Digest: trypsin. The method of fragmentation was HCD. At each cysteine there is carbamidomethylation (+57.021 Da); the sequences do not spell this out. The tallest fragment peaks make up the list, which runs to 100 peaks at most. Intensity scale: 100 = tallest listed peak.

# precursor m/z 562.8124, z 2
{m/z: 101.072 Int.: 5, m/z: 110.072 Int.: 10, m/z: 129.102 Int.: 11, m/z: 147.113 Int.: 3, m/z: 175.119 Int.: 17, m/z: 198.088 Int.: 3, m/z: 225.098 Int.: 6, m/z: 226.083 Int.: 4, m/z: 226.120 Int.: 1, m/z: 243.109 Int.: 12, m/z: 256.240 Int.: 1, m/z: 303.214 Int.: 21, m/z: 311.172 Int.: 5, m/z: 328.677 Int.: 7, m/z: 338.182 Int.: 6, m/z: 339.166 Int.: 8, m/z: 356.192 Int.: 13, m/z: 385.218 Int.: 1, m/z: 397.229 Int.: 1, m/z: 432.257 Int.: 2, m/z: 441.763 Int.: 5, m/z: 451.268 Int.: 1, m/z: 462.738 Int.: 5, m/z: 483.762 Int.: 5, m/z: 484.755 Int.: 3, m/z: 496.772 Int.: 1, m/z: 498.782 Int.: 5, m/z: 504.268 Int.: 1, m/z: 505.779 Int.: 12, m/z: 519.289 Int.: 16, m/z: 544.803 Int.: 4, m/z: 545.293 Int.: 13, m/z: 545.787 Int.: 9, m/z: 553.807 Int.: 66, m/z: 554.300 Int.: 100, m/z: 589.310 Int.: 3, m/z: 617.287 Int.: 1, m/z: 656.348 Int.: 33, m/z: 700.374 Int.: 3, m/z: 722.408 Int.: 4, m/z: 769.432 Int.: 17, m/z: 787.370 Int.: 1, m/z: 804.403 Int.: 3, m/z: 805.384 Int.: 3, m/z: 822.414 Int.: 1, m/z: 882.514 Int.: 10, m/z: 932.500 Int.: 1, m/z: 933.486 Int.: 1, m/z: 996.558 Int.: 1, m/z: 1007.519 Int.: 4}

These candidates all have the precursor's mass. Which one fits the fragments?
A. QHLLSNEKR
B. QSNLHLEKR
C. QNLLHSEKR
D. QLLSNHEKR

Candidate C. Per candidate, the matched b and y ions number 6 for A, 6 for B, 15 for C and 6 for D.

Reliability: 0.99
Peak assignments: 175.12 is y1 | 303.21 is y2 | 432.26 is y3 | 519.29 is y4 | 656.35 is y5 | 328.68 is y5++ | 769.43 is y6 | 385.22 is y6++ | 882.51 is y7 | 441.76 is y7++ | 996.56 is y8 | 498.78 is y8++ | 243.11 is b2 | 356.19 is b3 | 822.41 is b7 | 225.10 is b2-H2O | 226.08 is b2-NH3 | 338.18 is b3-H2O | 339.17 is b3-NH3 | 451.27 is b4-H2O | 589.31 is b5-NH3 | 804.40 is b7-H2O | 805.38 is b7-NH3 | 932.50 is b8-H2O | 933.49 is b8-NH3 | 101.07 is a1 | 553.81 is p-H2O++ | 554.30 is p-NH3++ | 110.07 is imm(H)